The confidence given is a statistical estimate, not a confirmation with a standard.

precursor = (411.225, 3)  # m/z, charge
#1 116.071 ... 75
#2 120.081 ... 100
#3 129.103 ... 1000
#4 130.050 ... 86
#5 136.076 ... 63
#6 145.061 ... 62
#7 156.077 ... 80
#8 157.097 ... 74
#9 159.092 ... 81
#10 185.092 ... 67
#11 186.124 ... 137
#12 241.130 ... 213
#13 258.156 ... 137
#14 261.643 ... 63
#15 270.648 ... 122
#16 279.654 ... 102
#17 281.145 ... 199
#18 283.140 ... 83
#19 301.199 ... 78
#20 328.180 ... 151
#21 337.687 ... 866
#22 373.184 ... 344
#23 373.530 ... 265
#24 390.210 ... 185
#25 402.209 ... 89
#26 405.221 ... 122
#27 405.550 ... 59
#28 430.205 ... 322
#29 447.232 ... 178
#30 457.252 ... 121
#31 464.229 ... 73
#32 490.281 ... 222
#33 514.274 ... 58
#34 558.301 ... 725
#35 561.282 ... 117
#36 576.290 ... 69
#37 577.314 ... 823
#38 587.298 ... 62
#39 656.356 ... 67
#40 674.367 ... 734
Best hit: TRDGKPSARML (0.99)
Formula: C50H90N18O16S | Calculated monoisotopic mass: 1230.6503 Da | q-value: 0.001 | Organism: Mus musculus | Neutral mass: 1230.653 Da | Order not shown by the fragments: T1-R2, A8-L11
Ions assigned:
#1 116.071 ... 75 = unassigned
#2 120.081 ... 100 = unassigned
#3 129.103 ... 1000 = unassigned
#4 130.050 ... 86 = unassigned
#5 136.076 ... 63 = unassigned
#6 145.061 ... 62 = unassigned
#7 156.077 ... 80 = unassigned
#8 157.097 ... 74 = int. PS-CO
#9 159.092 ... 81 = unassigned
#10 185.092 ... 67 = int. PS
#11 186.124 ... 137 = int. GK
#12 241.130 ... 213 = b(2)-NH3
#13 258.156 ... 137 = b(2)
#14 261.643 ... 63 = unassigned
#15 270.648 ... 122 = b(5)-H2O(2+)
#16 279.654 ... 102 = b(5)(2+)
#17 281.145 ... 199 = unassigned
#18 283.140 ... 83 = unassigned
#19 301.199 ... 78 = unassigned
#20 328.180 ... 151 = b(6)(2+)
#21 337.687 ... 866 = y(6)(2+)
#22 373.184 ... 344 = b(3)
#23 373.530 ... 265 = unassigned
#24 390.210 ... 185 = unassigned
#25 402.209 ... 89 = a(4)
#26 405.221 ... 122 = precursor-H2O(3+)
#27 405.550 ... 59 = precursor-NH3(3+)
#28 430.205 ... 322 = b(4)
#29 447.232 ... 178 = unassigned
#30 457.252 ... 121 = int. RDGK
#31 464.229 ... 73 = unassigned
#32 490.281 ... 222 = y(4)
#33 514.274 ... 58 = unassigned
#34 558.301 ... 725 = b(5)
#35 561.282 ... 117 = unassigned
#36 576.290 ... 69 = unassigned
#37 577.314 ... 823 = y(5)
#38 587.298 ... 62 = unassigned
#39 656.356 ... 67 = y(6)-H2O
#40 674.367 ... 734 = y(6)

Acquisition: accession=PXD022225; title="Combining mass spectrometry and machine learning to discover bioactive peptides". Species of origin: Mus musculus. The sample: material: liver; strain: C57BL/KS; genotype: Lepr db/+; health: lean control; time: age 15 weeks. The analysis was done without digesting the sample with a protease. Fragmentation | HCD.